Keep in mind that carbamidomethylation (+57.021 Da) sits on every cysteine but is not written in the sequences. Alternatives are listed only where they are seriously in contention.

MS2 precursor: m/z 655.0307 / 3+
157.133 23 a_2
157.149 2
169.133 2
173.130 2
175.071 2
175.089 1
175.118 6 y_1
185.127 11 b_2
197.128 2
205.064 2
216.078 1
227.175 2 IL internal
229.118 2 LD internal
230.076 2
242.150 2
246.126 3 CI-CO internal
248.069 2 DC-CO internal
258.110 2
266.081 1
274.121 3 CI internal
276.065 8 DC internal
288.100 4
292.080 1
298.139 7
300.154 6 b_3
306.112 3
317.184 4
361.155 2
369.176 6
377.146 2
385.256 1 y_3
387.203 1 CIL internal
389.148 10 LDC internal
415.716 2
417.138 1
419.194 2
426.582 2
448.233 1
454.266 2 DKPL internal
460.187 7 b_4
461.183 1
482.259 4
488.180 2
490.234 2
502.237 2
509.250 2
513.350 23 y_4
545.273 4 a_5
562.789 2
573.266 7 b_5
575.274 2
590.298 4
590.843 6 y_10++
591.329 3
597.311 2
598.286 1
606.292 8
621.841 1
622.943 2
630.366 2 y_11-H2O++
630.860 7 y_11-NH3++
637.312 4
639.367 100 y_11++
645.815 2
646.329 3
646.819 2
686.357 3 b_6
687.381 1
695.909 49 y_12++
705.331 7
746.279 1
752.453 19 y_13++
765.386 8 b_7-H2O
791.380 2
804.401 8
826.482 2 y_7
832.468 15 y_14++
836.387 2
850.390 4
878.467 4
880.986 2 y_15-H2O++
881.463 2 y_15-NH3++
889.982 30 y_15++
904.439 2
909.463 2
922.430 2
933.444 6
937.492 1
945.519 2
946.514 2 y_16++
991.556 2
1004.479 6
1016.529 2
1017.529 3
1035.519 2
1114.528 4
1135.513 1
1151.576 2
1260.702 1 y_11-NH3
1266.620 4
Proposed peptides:
1. ALDCILPPTRPTDKPLR (99%)
Molecular formula: C86H147N25O25S | Share of listed intensity explained: 67% | Order not shown by the fragments: P8-R10, P11-D13, P15-L16

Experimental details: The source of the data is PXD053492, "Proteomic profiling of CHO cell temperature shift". organism=Cricetulus griseus. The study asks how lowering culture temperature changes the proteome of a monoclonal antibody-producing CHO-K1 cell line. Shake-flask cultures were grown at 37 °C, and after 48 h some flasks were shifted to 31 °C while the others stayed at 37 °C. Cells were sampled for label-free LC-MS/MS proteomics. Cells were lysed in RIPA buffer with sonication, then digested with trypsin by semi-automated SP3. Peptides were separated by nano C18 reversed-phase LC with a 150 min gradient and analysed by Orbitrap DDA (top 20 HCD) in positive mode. Digestion: trypsin. Acquired on Orbitrap Eclipse with HCD.